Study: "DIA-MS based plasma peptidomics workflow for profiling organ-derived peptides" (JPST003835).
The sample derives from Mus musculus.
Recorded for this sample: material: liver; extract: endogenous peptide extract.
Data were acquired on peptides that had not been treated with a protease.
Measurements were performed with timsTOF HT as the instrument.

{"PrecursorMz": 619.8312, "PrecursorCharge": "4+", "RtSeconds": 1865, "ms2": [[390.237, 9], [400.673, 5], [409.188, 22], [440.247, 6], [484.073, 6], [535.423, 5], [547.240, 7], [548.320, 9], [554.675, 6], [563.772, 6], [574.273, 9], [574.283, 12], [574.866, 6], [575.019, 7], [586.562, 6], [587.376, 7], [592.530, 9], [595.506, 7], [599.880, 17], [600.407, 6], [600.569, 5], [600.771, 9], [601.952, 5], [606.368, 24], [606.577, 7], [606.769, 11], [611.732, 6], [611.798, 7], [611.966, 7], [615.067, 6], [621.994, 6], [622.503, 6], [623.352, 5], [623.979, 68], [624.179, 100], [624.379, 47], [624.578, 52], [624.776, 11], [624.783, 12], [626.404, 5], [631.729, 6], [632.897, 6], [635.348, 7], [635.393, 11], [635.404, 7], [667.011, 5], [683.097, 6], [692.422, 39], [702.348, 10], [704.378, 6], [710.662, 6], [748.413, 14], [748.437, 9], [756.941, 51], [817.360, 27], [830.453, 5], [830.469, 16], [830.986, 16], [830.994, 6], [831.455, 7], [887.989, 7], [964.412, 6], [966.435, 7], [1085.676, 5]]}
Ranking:
1) MRASQQDFENALNQVKLLKKD, 90%
Modifications: none | Calculated monoisotopic mass: 2475.2904 Da | Intensity explained: 30% | Observed mass: 2475.296 Da | Order not fixed by the main ion series: M1-Q5, N13-L18, K19-D21
Fragment ions: 390.237: y3; 400.673: b7-17^2; 409.188: b7^2; 547.240: b9^2; 574.273: b5; 599.880: y10^2; 626.404: y11-18^2; 635.393: y11^2; 692.422: y12^2; 702.348: b6; 748.437: y13-17^2; 756.941: y13^2; 817.360: b7; 830.469: y14^2; 887.989: y15^2; 964.412: b8; 1085.676: y9